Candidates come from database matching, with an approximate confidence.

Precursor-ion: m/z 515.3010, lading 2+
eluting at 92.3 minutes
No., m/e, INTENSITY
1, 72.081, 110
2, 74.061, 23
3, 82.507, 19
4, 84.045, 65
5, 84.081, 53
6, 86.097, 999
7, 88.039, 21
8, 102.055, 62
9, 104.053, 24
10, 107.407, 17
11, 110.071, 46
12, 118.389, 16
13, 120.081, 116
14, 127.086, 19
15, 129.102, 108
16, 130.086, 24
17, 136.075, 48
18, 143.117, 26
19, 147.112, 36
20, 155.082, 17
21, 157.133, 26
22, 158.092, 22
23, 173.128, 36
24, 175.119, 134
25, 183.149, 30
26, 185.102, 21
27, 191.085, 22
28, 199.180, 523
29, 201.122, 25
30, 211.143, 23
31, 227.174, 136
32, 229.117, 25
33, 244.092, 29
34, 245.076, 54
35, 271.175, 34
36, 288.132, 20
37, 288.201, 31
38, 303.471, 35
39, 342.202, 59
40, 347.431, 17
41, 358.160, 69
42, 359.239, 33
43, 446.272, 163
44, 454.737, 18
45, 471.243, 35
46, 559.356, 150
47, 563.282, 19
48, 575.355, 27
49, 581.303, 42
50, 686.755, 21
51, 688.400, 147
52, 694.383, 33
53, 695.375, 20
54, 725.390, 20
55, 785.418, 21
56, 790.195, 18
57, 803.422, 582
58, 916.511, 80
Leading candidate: LLDELSAIR - 99%
Mods: none
Formula: C45H80N12O15
Theoretical neutral mass: 1028.5866 Da
Error: +0.8 ppm
Backbone bonds with an ion: 8 of 8
Protein match: UV DNA damage endonuclease (uvsE, A0ABM5M215)
Location: 298-306
Order not shown by the fragments: none
Fragment assignments: 84.045 immonium E-H2O, 86.097 immonium L/I, 88.039 immonium D, 102.055 immonium E, 158.092 y(1)-NH3+, 173.128 internal LS-CO, 175.119 y(1)+, 199.180 a(2)+, 201.122 internal LS, 227.174 b(2)+, 229.117 internal LD, 245.076 internal DE, 271.175 y(2)-NH3+, 288.201 y(2)+, 342.202 b(3)+, 358.160 internal LDE, 359.239 y(3)+, 446.272 y(4)+, 471.243 b(4)+, 559.356 y(5)+, 688.400 y(6)+, 785.418 y(7)-H2O+, 803.422 y(7)+, 916.511 y(8)+

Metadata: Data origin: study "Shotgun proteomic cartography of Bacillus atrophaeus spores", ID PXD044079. The sample was obtained from Bacillus atrophaeus ATCC 9372. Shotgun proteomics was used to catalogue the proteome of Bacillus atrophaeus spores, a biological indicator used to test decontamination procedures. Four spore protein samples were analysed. Spore proteins briefly migrated on SDS-PAGE, excised as a single band, trypsin digested, and analysed by LC-MS/MS on a Q Exactive HF. Sample details: strain: ATCC 9372; material: spores; extract: SDS-PAGE single band, trypsin digest. Proteolytic enzyme: trypsin. Instrument of acquisition: Q Exactive HF.